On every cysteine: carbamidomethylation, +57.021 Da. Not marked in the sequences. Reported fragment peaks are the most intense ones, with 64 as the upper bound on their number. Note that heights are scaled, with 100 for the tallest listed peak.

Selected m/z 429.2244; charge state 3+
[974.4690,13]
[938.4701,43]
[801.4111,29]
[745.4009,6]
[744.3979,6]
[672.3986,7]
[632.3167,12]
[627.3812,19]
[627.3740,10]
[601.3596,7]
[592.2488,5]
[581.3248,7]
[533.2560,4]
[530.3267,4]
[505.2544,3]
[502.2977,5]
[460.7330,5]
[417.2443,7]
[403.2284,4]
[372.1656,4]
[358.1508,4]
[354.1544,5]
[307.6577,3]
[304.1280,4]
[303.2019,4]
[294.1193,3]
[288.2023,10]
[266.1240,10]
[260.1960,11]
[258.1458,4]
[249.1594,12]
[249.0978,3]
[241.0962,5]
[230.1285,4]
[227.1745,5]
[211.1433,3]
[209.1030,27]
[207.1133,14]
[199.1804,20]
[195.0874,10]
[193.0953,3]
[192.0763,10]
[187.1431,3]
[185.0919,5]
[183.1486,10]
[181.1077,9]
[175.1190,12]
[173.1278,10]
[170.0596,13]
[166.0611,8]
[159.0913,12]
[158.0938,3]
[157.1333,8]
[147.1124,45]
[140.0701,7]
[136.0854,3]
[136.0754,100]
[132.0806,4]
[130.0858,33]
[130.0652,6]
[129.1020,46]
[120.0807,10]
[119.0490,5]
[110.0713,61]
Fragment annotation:
| m/z | ion |
|---|---|
| 147.1124 | y1+ |
| 260.1960 | y2+ |
| 581.3248 | y5+ |
| 801.4111 | y7+ |
| 938.4701 | y8+ |
| 505.2544 | y9++ |
| 129.1020 | y1-H2O+ |
| 130.0858 | y1-NH3+ |
| 460.7330 | y8-H2O++ |
| 249.1594 | a2+ |
| 181.1077 | internal AH-CO |
| 195.0874 | internal HG |
| 209.1030 | internal AH |
| 266.1240 | internal AHG |
| 358.1508 | internal HGY |
| 372.1656 | internal YAH |
| 110.0713 | Imm-H |
| 136.0754 | Imm-Y |
Suggested sequence: LYAHGYYGTLK
How sure: high
Alternative assignments: none
Mods: none
Calculated monoisotopic mass: 1284.6503 Da
Error: +0.9 ppm
Intensity explained: 58%
Bond coverage: 6 of 10
Measured neutral mass: 1284.651 Da

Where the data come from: The sample was digested using trypsin. Spectrometer: Q Exactive. Peaks come from MaxQuant's processed lists, in which most multiply charged fragments are given as 1+.